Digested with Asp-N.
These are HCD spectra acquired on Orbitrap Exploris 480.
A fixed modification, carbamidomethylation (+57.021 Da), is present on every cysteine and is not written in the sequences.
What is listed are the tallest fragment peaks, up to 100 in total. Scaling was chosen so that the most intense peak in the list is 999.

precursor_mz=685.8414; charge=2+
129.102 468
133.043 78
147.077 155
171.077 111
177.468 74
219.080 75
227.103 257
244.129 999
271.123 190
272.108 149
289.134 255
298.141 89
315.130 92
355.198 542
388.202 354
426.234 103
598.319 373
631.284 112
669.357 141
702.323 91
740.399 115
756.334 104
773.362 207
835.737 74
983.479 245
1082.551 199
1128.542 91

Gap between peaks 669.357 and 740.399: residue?
The gap equals 71.042 and corresponds to alanine (A), which has a residue mass of 71.037.

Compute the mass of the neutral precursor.
1369.668 Da [(m/z − 1.00728) × 2].

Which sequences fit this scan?
CKVNEAAPEKPQ
Match probability: 99%

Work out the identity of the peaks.
y2 244.129
y3-NH3 355.198
y5 598.319
b3 388.202
y2-NH3 227.103
b2 289.134
y9 983.479
b7 773.362
y10 1082.551
b2-H2O 271.123
y1 147.077
b2-NH3 272.108
y6 669.357
y7 740.399
b5 631.284
b7-NH3 756.334
internal APEK 426.234
internal NEA 315.130
b6 702.323
internal APE 298.141
a1 133.043